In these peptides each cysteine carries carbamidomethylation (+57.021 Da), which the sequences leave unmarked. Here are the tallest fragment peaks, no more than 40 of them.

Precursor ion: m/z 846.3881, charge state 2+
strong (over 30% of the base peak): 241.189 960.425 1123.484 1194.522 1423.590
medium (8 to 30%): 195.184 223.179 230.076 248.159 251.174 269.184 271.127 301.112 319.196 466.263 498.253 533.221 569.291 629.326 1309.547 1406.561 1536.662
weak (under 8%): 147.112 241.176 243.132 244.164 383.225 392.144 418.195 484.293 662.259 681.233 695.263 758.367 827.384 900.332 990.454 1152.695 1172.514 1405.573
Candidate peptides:
  (+42.01)-LINDAYDSEYFATK [0.65]
Explained peaks:
ion	m/z
y(1)	147.11
internal ND	230.08
a(2)	241.19
y(2)	248.16
b(2)-18	251.17
b(2)	269.18
internal NDA	301.11
y(3)	319.20
b(3)	383.23
y(4)	466.26
b(4)	498.25
b(5)	569.29
y(5)	629.33
y(6)	758.37
y(7)-18	827.38
y(8)	960.43
y(9)	1123.48
y(10)	1194.52
y(11)	1309.55
y(12)-18	1405.57
y(12)-17	1406.56
y(12)	1423.59
y(13)	1536.66

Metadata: Protease used: trypsin. Spectra from Orbitrap Fusion Lumos, fragmentation method HCD.